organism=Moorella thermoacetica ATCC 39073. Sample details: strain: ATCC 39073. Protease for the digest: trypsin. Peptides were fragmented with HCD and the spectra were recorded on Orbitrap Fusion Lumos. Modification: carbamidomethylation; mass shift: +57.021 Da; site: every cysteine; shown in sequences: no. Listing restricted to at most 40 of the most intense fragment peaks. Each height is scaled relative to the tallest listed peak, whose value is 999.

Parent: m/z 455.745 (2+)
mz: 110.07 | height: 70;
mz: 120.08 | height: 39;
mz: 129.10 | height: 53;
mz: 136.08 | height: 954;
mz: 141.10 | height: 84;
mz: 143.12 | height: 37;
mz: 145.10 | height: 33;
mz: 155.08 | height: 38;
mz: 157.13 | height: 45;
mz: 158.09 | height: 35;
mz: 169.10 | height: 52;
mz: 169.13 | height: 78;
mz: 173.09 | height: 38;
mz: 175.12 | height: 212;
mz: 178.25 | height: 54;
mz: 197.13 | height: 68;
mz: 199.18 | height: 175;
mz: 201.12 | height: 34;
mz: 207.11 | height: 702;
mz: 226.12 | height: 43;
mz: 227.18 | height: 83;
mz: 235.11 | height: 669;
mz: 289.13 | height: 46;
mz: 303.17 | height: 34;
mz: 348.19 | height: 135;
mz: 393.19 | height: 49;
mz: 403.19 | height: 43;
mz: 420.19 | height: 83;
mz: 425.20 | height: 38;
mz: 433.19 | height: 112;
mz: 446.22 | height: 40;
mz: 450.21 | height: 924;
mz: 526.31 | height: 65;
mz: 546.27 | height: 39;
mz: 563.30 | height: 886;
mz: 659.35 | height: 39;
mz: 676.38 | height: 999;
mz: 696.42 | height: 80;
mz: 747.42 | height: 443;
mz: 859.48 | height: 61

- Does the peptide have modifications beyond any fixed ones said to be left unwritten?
  None.

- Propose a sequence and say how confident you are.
  YALLGSMR (confidence 99%)

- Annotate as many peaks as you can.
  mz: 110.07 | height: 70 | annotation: none;
mz: 120.08 | height: 39 | annotation: none;
mz: 129.10 | height: 53 | annotation: none;
mz: 136.08 | height: 954 | annotation: immonium Y;
mz: 141.10 | height: 84 | annotation: none;
mz: 143.12 | height: 37 | annotation: none;
mz: 145.10 | height: 33 | annotation: none;
mz: 155.08 | height: 38 | annotation: none;
mz: 157.13 | height: 45 | annotation: none;
mz: 158.09 | height: 35 | annotation: y1-NH3;
mz: 169.10 | height: 52 | annotation: none;
mz: 169.13 | height: 78 | annotation: none;
mz: 173.09 | height: 38 | annotation: none;
mz: 175.12 | height: 212 | annotation: y1;
mz: 178.25 | height: 54 | annotation: none;
mz: 197.13 | height: 68 | annotation: none;
mz: 199.18 | height: 175 | annotation: int. LL-CO;
mz: 201.12 | height: 34 | annotation: none;
mz: 207.11 | height: 702 | annotation: a2;
mz: 226.12 | height: 43 | annotation: none;
mz: 227.18 | height: 83 | annotation: int. LL;
mz: 235.11 | height: 669 | annotation: b2;
mz: 289.13 | height: 46 | annotation: y2-NH3;
mz: 303.17 | height: 34 | annotation: none;
mz: 348.19 | height: 135 | annotation: b3;
mz: 393.19 | height: 49 | annotation: y3;
mz: 403.19 | height: 43 | annotation: none;
mz: 420.19 | height: 83 | annotation: none;
mz: 425.20 | height: 38 | annotation: none;
mz: 433.19 | height: 112 | annotation: none;
mz: 446.22 | height: 40 | annotation: none;
mz: 450.21 | height: 924 | annotation: y4;
mz: 526.31 | height: 65 | annotation: none;
mz: 546.27 | height: 39 | annotation: y5-NH3;
mz: 563.30 | height: 886 | annotation: y5;
mz: 659.35 | height: 39 | annotation: y6-NH3;
mz: 676.38 | height: 999 | annotation: y6;
mz: 696.42 | height: 80 | annotation: none;
mz: 747.42 | height: 443 | annotation: y7;
mz: 859.48 | height: 61 | annotation: none

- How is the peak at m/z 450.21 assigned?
  m/z: 450.21 | Ion: y4 | Description: the last 4 residues (GSMR), charge 1+

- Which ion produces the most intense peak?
  m/z 676.38 is assigned as y6, that is, the last 6 residues (LLGSMR), charge 1+.

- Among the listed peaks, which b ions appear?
  b2 and b3.